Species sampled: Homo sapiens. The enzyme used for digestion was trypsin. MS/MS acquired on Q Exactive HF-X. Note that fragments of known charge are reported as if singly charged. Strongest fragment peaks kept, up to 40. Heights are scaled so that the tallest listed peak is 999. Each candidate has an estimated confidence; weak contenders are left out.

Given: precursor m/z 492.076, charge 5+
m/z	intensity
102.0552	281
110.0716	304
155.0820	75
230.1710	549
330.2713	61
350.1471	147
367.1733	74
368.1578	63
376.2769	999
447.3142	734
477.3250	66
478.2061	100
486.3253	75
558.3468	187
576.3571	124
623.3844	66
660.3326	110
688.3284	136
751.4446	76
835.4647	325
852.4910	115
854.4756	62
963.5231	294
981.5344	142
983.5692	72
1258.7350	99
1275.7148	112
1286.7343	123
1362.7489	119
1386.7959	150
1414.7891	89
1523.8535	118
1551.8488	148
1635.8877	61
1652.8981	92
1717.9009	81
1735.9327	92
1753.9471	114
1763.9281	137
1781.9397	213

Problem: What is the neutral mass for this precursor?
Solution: 2455.344 Da, i.e. (m/z − 1.00728) × 5.

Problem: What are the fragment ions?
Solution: y1+ at 376.2769, y2+ at 447.3142, y3+ at 576.3571, y9+ at 1275.7148, y10+ at 1362.7489, b3+ at 368.1578, b6+ at 981.5344, b12+ at 1652.8981, b13+ at 1781.9397, y3-H2O+ at 558.3468, b3-H2O+ at 350.1471, b4-H2O+ at 478.2061, b5-H2O+ at 835.4647, b6-H2O+ at 963.5231, b13-H2O+ at 1763.9281, a1+ at 102.0552, a13+ at 1753.9471, int. THQ at 367.1733, int. QK[TMT6plex] at 486.3253, int. HQK[TMT6plex] at 623.3844, int. HQK[TMT6plex]Q at 751.4446, imm. H at 110.0716, intact tag at 230.1710

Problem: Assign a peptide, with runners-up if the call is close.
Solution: ETHQK[TMT6plex]QISSLRDEVEAK[TMT6plex] (99%)